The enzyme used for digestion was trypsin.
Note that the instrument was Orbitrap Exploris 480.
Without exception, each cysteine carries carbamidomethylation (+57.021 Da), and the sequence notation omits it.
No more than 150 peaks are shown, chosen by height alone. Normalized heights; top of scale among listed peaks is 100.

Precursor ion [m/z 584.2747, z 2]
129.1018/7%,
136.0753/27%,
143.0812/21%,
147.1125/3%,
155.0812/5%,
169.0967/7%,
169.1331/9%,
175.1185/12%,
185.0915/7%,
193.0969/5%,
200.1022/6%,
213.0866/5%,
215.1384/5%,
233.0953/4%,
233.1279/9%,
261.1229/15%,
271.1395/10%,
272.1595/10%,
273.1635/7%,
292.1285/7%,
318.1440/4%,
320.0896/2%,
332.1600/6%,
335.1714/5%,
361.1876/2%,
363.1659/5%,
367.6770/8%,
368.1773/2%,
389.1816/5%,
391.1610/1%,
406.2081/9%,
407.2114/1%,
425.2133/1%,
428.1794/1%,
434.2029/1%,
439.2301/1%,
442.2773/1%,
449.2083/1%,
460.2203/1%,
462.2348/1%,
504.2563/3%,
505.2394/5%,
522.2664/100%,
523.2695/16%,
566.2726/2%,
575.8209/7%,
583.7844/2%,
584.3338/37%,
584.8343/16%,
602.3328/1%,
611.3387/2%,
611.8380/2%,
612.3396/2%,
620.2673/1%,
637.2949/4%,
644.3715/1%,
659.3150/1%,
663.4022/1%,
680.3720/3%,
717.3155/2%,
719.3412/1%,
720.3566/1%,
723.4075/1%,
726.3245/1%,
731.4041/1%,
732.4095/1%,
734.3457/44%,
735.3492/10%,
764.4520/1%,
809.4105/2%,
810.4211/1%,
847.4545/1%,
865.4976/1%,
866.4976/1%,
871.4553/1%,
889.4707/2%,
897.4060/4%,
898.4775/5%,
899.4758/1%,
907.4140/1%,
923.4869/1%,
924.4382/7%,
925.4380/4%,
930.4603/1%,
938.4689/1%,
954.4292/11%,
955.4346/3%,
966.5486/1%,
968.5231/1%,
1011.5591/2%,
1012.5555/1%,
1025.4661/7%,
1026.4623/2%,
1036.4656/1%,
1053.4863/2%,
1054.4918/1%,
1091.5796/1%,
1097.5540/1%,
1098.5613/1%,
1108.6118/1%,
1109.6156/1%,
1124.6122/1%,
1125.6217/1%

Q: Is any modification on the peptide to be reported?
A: No, nothing to report.

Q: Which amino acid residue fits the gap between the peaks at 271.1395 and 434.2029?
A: Gap: 163.0634 | Match: tyrosine (Y) | Residue mass: 163.0633

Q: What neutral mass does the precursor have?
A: Mass (neutral) 1166.535 Da, computed as (m/z − 1.00728) × 2.

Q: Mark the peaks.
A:
  522.2664 y4
  734.3457 y6
  136.0753 immonium Y
  143.0812 b2
  523.2695 y4 M+1
  261.1229 int. YP
  175.1185 y1
  954.4292 y8
  735.3492 y6 M+1
  271.1395 b4
  406.2081 a5
  233.1279 int. YP-28
  367.6770 y6(2+)
  292.1285 int. AGY
  185.0915 int. PD-28
  1025.4661 y9
  200.1022 int. AAG
  363.1659 int. AAGY
  213.0866 int. PD
  505.2394 y4-17
  389.1816 int. AGYP
  318.1440 int. GYP
  637.2949 y5
  897.4060 y7
  955.4346 y8 M+1
  504.2563 y4-18
  717.3155 y6-17
  1026.4623 y9 M+1
  368.1773 y6(2+) M+1
  425.2133 y3
  620.2673 y5-17
  434.2029 b5
  407.2114 a5 M+1
  449.2083 y7(2+)

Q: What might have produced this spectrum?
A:
  AAAGYPDPYSR	near certain

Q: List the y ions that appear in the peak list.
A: y1, y3, y4, y5, y6, y7, y8 and y9.

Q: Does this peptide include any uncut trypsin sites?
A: The peptide contains none.